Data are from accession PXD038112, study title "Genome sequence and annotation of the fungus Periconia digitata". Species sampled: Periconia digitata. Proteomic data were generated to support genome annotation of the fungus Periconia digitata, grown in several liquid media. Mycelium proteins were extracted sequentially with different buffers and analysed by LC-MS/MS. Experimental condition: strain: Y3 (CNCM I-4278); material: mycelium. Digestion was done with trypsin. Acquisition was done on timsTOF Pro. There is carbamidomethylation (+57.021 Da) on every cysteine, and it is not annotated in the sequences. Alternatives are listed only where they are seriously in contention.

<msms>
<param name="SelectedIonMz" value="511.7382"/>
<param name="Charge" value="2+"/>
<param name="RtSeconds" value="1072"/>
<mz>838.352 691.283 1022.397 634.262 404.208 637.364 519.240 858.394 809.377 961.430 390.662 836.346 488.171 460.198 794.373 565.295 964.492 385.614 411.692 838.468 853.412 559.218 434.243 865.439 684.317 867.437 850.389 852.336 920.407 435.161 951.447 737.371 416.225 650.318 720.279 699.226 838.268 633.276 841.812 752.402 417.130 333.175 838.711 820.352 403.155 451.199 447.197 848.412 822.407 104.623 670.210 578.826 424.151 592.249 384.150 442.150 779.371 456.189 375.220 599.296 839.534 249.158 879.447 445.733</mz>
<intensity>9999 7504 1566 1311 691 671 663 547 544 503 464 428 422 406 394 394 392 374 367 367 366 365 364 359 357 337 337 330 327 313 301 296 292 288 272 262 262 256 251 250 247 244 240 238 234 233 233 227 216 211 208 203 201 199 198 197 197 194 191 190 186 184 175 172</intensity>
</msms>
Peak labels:
333.175  y3
404.208  y4
519.240  y5
634.262  y6
691.283  y7
820.352  y8-H2O
838.352  y8
951.447  y9
Suggested sequence: ALFGDDAEGK
Probability: 99%
PTMs: none
Chemical formula: C44H67N11O17
Monoisotopic mass: 1021.4716 Da
Mass error: -9.6 ppm
Bonds covered: 7 of 9
From protein: FAD-binding domain-containing protein (PDIGIT_LOCUS2288, A0A9W4XEU3)
Protein positions: 189-198
Precursor neutral mass: 1021.462 Da
Specificity: one end was not made by the enzyme